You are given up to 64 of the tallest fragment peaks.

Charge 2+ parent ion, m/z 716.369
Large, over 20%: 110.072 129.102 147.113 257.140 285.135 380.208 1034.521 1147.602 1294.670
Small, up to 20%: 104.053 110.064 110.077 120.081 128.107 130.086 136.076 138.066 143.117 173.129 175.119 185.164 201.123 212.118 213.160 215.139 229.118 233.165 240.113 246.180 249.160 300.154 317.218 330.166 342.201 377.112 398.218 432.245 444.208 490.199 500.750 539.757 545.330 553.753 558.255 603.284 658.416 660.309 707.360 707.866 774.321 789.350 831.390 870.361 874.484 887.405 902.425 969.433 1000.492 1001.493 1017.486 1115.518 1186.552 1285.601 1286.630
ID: HFIC[+57.0215]SEILDAVK [firm]
Mods: carbamidomethylation on C4 | Matched intensity: 83% | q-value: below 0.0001 | Neutral mass: 1430.723 Da | Residues the ladder does not order: S5-E6
Annotation:
- imm. H, 110.072
- imm. F, 120.081
- y(1)-H2O, 129.102
- y(1)-NH3, 130.086
- y(1), 147.113
- internal-LD-CO, 201.123
- internal-LD, 229.118
- y(2), 246.180
- a(2), 257.140
- b(2), 285.135
- internal-LDA, 300.154
- y(3), 317.218
- internal-SEI, 330.166
- internal-ILD, 342.201
- internal-C[+57.0215]SE, 377.112
- b(3)-H2O, 380.208
- b(3), 398.218
- y(4), 432.245
- b(7)++, 444.208
- internal-IC[+57.0215]SE, 490.199
- b(8)++, 500.750
- y(5), 545.330
- b(4), 558.255
- y(6), 658.416
- precursor-H2O++, 707.360
- precursor-H2O++ isotope, 707.866
- b(6), 774.321
- y(8), 874.484
- b(7), 887.405
- b(8), 1000.492
- b(8) isotope, 1001.493
- y(9)-NH3, 1017.486
- y(9), 1034.521
- b(9), 1115.518
- y(10), 1147.602
- b(10), 1186.552
- y(11), 1294.670

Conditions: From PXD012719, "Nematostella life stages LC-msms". The sample was taken from Nematostella vectensis. Proteins were cut into peptides with trypsin. These are HCD spectra acquired on Q Exactive.